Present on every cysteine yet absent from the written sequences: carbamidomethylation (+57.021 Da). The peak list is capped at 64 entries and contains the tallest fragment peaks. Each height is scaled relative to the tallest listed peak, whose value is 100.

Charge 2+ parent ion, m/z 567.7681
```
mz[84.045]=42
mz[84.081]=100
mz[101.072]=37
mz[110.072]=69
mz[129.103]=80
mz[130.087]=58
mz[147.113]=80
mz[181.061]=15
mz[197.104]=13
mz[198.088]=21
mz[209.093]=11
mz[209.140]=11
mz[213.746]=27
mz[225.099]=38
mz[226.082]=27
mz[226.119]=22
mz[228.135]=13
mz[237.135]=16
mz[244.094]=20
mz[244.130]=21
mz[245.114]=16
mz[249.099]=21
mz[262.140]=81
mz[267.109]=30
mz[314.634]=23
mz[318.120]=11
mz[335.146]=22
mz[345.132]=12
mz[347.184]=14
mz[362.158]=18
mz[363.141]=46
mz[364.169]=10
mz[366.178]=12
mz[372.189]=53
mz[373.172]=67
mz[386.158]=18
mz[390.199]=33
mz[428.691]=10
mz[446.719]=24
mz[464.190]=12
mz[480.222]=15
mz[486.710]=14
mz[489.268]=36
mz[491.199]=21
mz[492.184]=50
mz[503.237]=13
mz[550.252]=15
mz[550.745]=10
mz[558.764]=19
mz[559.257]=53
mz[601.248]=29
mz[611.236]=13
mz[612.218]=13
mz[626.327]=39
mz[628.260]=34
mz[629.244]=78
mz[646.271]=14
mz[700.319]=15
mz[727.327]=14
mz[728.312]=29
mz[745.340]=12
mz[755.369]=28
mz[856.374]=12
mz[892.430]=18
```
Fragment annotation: imm E-H2O (84.05); imm K-NH3 (84.08); a1 (101.07); imm H (110.07); y1-H2O (129.10); y1-NH3 (130.09); y1 (147.11); internal HV-CO (209.14); b2-H2O (225.10); b2-NH3 (226.08); internal VQ (228.14); internal HV (237.14); internal QD (244.09); y2-H2O (244.13); y2-NH3 (245.11); internal HE-H2O (249.10); y2 (262.14); internal HE (267.11); b5-H2O^2+ (314.63); b3-H2O (362.16); b3-NH3 (363.14); b6-H2O^2+ (364.17); internal EHV (366.18); y3-H2O (372.19); b6^2+ (373.17); y3 (390.20); b7-NH3^2+ (428.69); y7^2+ (446.72); internal HVQD (480.22); y4 (489.27); b4-H2O (491.20); b4-NH3 (492.18); internal HEHV (503.24); p-H2O^2+ (558.76); p-NH3^2+ (559.26); y5 (626.33); b5-H2O (628.26); b5-NH3 (629.24); b5 (646.27); b6-H2O (727.33); b6-NH3 (728.31); b6 (745.34); y6 (755.37); b7-NH3 (856.37); y7 (892.43)
Candidate sequences: {"QNHEHVQDK": "99%"}
PTMs: none | Calculated mass: 1133.5214 Da | Mass error: +0.2 ppm | Backbone bonds with an ion: 7 of 8 | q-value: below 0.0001

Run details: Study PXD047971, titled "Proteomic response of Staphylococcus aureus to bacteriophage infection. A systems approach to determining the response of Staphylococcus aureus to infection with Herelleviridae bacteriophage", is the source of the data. The biological source of the sample is Staphylococcus aureus. The sample: strain: SA191REV (sequence type 239); material: cells; medium: LB. Digestion enzyme: trypsin. The instrument in this experiment was Q Exactive HF.